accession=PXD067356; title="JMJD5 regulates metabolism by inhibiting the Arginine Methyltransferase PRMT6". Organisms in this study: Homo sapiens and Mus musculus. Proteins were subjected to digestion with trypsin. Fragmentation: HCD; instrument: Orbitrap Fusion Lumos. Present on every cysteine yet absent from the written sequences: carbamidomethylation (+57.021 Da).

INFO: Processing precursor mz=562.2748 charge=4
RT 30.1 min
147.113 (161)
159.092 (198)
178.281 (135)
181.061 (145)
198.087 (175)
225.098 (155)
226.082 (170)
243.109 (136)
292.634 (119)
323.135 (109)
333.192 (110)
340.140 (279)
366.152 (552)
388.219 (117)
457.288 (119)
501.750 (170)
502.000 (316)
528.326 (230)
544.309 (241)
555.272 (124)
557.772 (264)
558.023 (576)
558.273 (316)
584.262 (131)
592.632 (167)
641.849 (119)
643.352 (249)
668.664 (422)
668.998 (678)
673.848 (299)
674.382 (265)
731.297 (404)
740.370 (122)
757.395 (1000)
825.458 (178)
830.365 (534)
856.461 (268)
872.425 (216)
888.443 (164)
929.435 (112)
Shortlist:
#1 QNPMIQRNSSFASSHEVWK (high)
Formula: C97H148N30O30S
Mass error: +0.1 ppm
Explained intensity: 42%
Bonds covered: 5 of 18
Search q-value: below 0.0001
Organism: Homo sapiens
Order not shown by the fragments: Q1-N2, P3-M4, I5-A12, S13-V17
Marked peaks: y1 (147.113) | y2 (333.192) | y7 (872.425) | y15^2 (888.443) | y15^3 (592.632) | y17^3 (668.664) | y17^4 (501.750) | b2 (243.109) | b2-H2O (225.098) | b2-NH3 (226.082) | b3-NH3 (323.135) | precursor-H2O^4 (557.772) | precursor-NH3^4 (558.023) | W immonium (159.092) | y17^4 M+1 (502.000) | precursor-NH3^4 M+1 (558.273) | y17^3 M+1 (668.998)